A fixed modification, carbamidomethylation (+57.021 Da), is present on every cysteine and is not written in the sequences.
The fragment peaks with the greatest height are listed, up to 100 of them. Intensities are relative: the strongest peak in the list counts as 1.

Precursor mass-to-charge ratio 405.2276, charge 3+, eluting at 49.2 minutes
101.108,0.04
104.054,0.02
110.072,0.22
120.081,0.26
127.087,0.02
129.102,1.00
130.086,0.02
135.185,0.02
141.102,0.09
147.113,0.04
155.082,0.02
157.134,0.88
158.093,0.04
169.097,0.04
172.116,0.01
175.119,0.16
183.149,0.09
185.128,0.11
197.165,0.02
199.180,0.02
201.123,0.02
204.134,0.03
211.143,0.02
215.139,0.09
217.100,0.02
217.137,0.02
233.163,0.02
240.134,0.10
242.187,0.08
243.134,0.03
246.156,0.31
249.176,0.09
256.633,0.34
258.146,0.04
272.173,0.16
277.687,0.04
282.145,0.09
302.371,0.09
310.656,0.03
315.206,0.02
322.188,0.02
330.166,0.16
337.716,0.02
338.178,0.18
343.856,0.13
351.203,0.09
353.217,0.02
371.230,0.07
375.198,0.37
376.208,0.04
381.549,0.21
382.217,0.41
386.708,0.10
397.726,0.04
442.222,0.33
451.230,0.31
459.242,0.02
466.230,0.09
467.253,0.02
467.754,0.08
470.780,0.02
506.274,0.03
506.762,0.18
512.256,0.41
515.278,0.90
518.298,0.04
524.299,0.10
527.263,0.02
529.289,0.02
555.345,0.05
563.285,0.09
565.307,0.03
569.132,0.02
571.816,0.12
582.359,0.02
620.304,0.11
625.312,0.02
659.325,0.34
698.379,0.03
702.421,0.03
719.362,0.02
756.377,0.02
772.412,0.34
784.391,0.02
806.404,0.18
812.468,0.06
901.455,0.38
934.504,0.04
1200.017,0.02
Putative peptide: ALKELFHEAR
Conf.: very high, 99%
Modified residues: none; Elemental formula: C55H88N16O15; Error: -0.4 ppm; Source protein: Mitogen-activated protein kinase kinase kinase 4 (MAP3K4, Q9Y6R4); Residues: 800-809; Protein's organism: Homo sapiens; Order taken from the database: none
Fragment matches: 175.12 (y1 +R), 246.16 (y2 +A), 375.20 (y3 +E), 512.26 (y4 +H), 256.63 (y4++), 659.33 (y5 +F), 330.17 (y5++), 772.41 (y6 +L), 386.71 (y6++), 901.46 (y7 +E), 451.23 (y7++), 515.28 (y8++ +K), 343.86 (y8+++), 571.82 (y9++ +L), 381.55 (y9+++), 185.13 (b2 +AL), 555.35 (b5 +KEL), 702.42 (b6 +F), 158.09 (y1-NH3), 442.22 (y7-H2O++), 506.27 (y8-H2O++), 506.76 (y8-NH3++), 157.13 (a2), 215.14 (EL-CO internal), 240.13 (KE-H2O internal), 242.19 (LK internal), 243.13 (EL internal), 258.15 (KE internal), 353.22 (LKE-H2O internal), 371.23 (LKE internal), 518.30 (KELF internal), 527.26 (ELFH internal), 101.11 (immonium K), 110.07 (immonium H), 120.08 (immonium F)
Probably co-isolated: APLKSVGPDFGK/3 at m/z 405.90, with 147.11 (y1), 169.10 (b2), 204.13 (y2), 351.20 (y3), 466.23 (y4), 563.29 (y5), 620.30 (y6), 806.40 (y8), 934.50 (y9)

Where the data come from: The origin of the sample is Homo sapiens. Experimental condition: material: cultured breast cancer cells. Enzyme: trypsin. Fragmentation: HCD.